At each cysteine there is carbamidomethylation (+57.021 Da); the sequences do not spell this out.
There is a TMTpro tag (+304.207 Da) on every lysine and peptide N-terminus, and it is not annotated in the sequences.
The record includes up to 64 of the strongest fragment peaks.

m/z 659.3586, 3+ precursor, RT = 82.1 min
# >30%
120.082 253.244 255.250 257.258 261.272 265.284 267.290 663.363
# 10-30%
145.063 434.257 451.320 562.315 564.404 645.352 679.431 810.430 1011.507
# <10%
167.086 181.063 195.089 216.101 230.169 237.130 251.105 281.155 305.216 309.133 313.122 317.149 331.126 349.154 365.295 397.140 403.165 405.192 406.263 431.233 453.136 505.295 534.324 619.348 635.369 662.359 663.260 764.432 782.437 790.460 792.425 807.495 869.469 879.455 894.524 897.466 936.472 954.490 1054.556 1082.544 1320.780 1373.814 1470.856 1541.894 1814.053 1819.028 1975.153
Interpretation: EQTFSGGASQDIK (99%)
PTMs: only the fixed ones; Molecular formula: C73[13C]14H140N18[15N]4O29; Calculated monoisotopic mass: 1975.0508 Da; Backbone bonds with an ion: 12 of 12; From protein: Thyroid hormone receptor-associated protein 3 (Thrap3, A0A8C2LF43); Protein positions: 203-215; Taxon: Cricetulus griseus; Observed mass: 1975.054 Da
Ion assignments: 451.320 (y1), 564.404 (y2), 679.431 (y3), 807.495 (y4), 894.524 (y5), 434.257 (b1), 562.315 (b2), 663.363 (b3), 810.430 (b4), 897.466 (b5), 954.490 (b6), 1011.507 (b7), 1082.544 (b8), 790.460 (y4-NH3), 645.352 (b3-H2O), 792.425 (b4-H2O), 879.455 (b5-H2O), 936.472 (b6-H2O), 406.263 (a1), 534.324 (a2), 635.369 (a3), 782.437 (a4), 869.469 (a5), 1054.556 (a8), 331.126 (int(SQD)), 120.082 (imm F), 305.216 (whole tag)

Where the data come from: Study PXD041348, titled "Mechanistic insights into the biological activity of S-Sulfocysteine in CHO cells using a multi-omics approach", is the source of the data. Organism of origin: Cricetulus griseus. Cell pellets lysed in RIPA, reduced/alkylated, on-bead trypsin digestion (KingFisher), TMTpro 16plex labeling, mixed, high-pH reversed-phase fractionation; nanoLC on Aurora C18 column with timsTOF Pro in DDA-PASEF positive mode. Experimental condition: run type: fraction series; strain: CHO-K1 GS; material: cells; extract: tryptic peptides, high pH reversed-phase fraction; fraction: fraction 2. The peptides result from digestion with trypsin. Instrument = timsTOF Pro.